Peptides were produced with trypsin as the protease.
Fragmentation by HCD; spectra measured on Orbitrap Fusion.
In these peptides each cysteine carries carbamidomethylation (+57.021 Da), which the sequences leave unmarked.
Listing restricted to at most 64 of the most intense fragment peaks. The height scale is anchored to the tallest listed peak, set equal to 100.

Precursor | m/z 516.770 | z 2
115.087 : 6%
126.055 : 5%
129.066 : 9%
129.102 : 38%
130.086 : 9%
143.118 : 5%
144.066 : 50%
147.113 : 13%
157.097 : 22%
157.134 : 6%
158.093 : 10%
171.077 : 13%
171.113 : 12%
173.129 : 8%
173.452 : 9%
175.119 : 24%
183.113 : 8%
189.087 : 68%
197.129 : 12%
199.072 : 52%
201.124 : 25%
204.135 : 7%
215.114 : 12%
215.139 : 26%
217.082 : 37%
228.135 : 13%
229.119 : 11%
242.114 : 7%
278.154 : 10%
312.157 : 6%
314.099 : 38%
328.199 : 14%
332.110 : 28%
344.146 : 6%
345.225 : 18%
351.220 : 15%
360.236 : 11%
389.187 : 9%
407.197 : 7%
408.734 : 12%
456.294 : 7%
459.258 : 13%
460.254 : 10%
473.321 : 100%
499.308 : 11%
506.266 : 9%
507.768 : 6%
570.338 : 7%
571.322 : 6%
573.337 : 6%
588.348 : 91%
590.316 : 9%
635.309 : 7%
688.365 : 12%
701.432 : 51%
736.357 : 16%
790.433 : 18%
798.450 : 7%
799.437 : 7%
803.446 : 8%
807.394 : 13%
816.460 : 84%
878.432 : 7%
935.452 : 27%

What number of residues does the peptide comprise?
Residues: 9.

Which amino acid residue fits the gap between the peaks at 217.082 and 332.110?
The gap comes to 115.028. The residue that fits is aspartate (D), residue mass 115.027.

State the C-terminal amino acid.
K, lysine.

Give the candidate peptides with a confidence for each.
DTDLDLRGK (0.99)

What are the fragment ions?
147.113 -> y1, 204.135 -> y2, 360.236 -> y3, 473.321 -> y4, 588.348 -> y5, 701.432 -> y6, 351.220 -> y6^2, 816.460 -> y7, 408.734 -> y7^2, 459.258 -> y8^2, 217.082 -> b2, 332.110 -> b3, 129.102 -> y1-H2O, 130.086 -> y1-NH3, 456.294 -> y4-NH3, 570.338 -> y5-H2O, 571.322 -> y5-NH3, 798.450 -> y7-H2O, 799.437 -> y7-NH3, 199.072 -> b2-H2O, 314.099 -> b3-H2O, 189.087 -> a2, 507.768 -> prec-H2O^2, 201.124 -> int DL-CO, 229.119 -> int DL, 344.146 -> int DLD
Probable second peptide in the scan: VGAATEVEMK (2+, m/z 517.76): 157.097 -> b2, 228.135 -> b3, 278.154 -> y2, 407.197 -> y3, 506.266 -> y4, 635.309 -> y5, 736.357 -> y6, 807.394 -> y7, 878.432 -> y8, 935.452 -> y9